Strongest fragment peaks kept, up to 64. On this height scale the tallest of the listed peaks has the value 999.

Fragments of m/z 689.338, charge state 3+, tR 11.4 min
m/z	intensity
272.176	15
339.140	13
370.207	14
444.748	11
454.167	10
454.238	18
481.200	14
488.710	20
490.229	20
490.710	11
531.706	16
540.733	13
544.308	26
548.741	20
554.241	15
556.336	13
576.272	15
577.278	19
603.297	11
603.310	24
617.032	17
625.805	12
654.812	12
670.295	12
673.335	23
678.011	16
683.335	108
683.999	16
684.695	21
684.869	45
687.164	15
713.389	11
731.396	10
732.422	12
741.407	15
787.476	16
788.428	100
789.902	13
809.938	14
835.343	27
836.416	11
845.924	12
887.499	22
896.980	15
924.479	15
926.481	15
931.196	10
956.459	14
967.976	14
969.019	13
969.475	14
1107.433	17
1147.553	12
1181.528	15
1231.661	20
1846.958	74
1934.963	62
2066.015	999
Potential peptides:
- MSGGDHIHSGTVVGKLEGER | 0.99
Mods: none; Explained intensity: 71%; Backbone bonds with an ion: 13 of 19; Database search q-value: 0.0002; Observed mass: 2064.992 Da; Stretches of unproven order: G3-D5, S9-G10, E17-R20
Marked peaks: 481.20 -> b_10-H2O++ | 490.23 -> y_4 | 540.73 -> b_11++ | 544.31 -> y_10++ | 603.31 -> y_5 | 683.34 -> prec-H2O+++ | 684.87 -> y_13++ | 713.39 -> y_6-H2O | 731.40 -> y_6 | 741.41 -> y_14++ | 788.43 -> y_7 | 809.94 -> y_15++ | 835.34 -> b_8 | 887.50 -> y_8 | 924.48 -> y_18++ | 967.98 -> y_19++ | 1231.66 -> y_12 | 1934.96 -> y_19 | 2066.02 -> prec

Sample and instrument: The material is from Nicotiana benthamiana. Sample details: material: leaf; treatment: TurboID-EYFP-p14 (bait); extract: streptavidin enrichment of biotinylated proteins; dose: 200 µM biotin; time: 40 h post-infiltration plus 6 h biotin; method: timsTOF Pro 2, DDA. Protein digestion was performed with trypsin.